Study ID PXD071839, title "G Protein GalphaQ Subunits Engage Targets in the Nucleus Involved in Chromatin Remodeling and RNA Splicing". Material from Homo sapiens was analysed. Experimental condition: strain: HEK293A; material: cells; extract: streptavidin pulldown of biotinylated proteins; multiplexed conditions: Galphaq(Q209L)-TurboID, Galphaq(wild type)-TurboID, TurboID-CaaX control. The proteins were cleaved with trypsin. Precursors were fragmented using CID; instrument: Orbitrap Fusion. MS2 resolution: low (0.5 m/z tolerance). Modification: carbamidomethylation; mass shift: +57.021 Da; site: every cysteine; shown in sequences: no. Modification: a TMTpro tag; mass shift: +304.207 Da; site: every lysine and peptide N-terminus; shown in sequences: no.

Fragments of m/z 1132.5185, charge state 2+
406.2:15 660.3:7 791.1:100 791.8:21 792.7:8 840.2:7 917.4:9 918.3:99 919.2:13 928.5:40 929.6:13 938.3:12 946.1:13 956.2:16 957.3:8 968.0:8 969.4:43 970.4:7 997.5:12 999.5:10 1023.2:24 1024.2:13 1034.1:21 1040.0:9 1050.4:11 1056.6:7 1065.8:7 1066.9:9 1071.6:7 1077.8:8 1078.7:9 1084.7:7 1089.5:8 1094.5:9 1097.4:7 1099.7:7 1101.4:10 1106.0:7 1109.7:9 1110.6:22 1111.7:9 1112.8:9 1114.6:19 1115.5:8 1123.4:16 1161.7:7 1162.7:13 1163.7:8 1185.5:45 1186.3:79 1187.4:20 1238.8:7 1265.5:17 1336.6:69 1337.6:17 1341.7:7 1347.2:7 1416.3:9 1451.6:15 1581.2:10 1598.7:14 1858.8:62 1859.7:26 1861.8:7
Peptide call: TPYFDAGASCTEQEMPR (secure)
Chemical formula: C90[13C]7H147N23[15N]2O33S2; Calculated mass: 2263.0210 Da; Error: +0.6 ppm; Intensity explained: 39%; Bond coverage: 9 of 16; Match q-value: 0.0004; From protein: Nectin-2 (NECTIN2, Q92692); Position in protein: 437-453; Organism: Homo sapiens; Neutral mass: 2263.022 Da; Stretches of unproven order: P2-Y3, A8-S9, C10-E12, Q13-E14, M15-R17
Ion assignments: 406.2 is b1 | 660.3 is y5 | 791.1 is y14-18^2 | 928.5 is b5 | 929.6 is b5+i | 999.5 is b6 | 1050.4 is y8 | 1056.6 is b7 | 1099.7 is a8 | 1123.4 is p-18^2 | 1265.5 is y11 | 1336.6 is y12 | 1337.6 is y12+i | 1451.6 is y13 | 1598.7 is y14 | 1858.8 is y16 | 1859.7 is y16+i | 1861.8 is b14